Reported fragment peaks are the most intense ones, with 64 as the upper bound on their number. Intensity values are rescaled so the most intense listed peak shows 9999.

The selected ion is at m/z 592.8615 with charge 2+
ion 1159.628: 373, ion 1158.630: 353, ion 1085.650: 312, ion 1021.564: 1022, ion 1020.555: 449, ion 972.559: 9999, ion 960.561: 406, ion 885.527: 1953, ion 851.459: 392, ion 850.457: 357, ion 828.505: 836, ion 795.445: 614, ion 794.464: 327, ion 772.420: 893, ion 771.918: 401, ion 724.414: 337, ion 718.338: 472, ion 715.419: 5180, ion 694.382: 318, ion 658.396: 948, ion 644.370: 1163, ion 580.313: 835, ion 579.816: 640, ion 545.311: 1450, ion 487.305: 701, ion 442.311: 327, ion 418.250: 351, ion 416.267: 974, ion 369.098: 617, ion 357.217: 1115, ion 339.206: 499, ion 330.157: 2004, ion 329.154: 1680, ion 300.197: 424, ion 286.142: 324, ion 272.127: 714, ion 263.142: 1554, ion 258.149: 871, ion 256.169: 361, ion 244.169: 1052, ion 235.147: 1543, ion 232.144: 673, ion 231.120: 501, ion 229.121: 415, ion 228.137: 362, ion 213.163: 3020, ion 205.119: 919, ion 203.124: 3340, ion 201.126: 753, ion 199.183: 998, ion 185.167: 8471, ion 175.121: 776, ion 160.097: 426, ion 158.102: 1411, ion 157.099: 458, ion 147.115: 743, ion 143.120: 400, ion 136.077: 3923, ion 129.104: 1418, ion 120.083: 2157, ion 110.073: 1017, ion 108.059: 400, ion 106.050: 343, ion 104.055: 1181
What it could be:
  VISGLGLEAIGR [very strong]
Modified residues: none | Molecular formula: C52H93N15O16 | Calculated mass: 1183.6925 Da | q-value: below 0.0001 | Measured neutral mass: 1183.708 Da | Order not fixed by the main ion series: A9-I10
Labelled peaks: 175.121 is y1, 185.167 is a2, 201.126 is internal IS, 213.163 is b2, 228.137 is internal GLG, 232.144 is y2, 258.149 is internal ISG, 300.197 is b3, 339.206 is b4-H2O, 357.217 is b4, 416.267 is y4, 545.311 is y5, 658.396 is y6, 715.419 is y7, 828.505 is y8, 885.527 is y9, 972.559 is y10, 1085.650 is y11

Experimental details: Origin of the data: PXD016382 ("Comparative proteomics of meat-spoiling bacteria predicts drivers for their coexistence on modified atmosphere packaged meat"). Recorded for this sample: material: bacterial cells; medium: meat simulation medium; time: exponential growth phase. Proteolysis was carried out with trypsin. The measurements used Q Exactive HF-X as the mass spectrometer and HCD for fragmentation.